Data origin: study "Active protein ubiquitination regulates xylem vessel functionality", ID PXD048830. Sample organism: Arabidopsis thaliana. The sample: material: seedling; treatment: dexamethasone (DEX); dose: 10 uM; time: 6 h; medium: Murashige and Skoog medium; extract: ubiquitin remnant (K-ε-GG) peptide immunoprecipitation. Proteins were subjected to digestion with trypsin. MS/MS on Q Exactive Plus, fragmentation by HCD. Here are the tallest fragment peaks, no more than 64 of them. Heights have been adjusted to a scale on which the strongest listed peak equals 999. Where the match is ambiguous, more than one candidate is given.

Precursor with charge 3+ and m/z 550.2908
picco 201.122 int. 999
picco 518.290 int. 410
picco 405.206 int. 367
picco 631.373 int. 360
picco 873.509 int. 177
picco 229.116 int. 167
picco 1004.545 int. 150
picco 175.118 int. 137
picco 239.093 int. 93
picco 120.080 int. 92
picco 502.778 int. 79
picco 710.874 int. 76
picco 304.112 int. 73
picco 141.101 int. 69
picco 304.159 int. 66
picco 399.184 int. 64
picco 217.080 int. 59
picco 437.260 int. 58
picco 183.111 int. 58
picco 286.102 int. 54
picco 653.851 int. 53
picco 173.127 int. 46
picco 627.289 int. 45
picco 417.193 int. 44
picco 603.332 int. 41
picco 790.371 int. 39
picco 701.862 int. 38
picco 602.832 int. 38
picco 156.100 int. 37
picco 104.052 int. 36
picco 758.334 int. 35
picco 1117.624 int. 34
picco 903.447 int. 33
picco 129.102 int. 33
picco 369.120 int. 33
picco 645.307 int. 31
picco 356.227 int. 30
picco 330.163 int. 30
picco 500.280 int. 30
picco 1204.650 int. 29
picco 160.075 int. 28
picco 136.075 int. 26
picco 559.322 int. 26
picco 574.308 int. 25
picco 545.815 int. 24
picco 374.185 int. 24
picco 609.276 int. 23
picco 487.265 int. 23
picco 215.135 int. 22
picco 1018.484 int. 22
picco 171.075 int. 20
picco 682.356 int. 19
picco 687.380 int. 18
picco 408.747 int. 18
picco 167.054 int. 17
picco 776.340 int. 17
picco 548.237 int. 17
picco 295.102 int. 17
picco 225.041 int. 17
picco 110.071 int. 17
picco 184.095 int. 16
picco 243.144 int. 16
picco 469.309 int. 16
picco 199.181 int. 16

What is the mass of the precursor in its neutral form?
Mass (neutral) 1647.851 Da, computed as (m/z − 1.00728) × 3.

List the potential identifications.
{"DLTDSLMK[GG]ILTER": "high"}

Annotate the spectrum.
- y1, 175.118
- y2, 304.159
- y3, 405.206
- y4, 518.290
- y5, 631.373
- y6, 873.509
- y6(2+), 437.260
- y7, 1004.545
- y7(2+), 502.778
- y8, 1117.624
- y8(2+), 559.322
- y9, 1204.650
- y9(2+), 602.832
- y11(2+), 710.874
- b2, 229.116
- b3, 330.163
- b6, 645.307
- b7, 776.340
- b8, 1018.484
- y4-H2O, 500.280
- y11-H2O(2+), 701.862
- b6-H2O, 627.289
- b7-H2O, 758.334
- a2, 201.122
- int LT, 215.135
- int TD, 217.080
- int TDS-H2O, 286.102
- int TDS, 304.112
- int K[GG]I, 356.227
- int MK[GG], 374.185
- int LTDS, 417.193
- int K[GG]IL, 469.309
- int LMK[GG], 487.265
- imm M, 104.052
- y9(2+)+i, 603.332

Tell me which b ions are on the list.
b2, b3, b6, b7 and b8.

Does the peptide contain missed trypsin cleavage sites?
None.

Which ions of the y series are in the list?
y1, y2, y3, y4, y5, y6, y7, y8, y9 and y11.

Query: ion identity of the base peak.
The peak at m/z 201.122 is a2: the first 2 residues (DL), charge 1+, minus CO.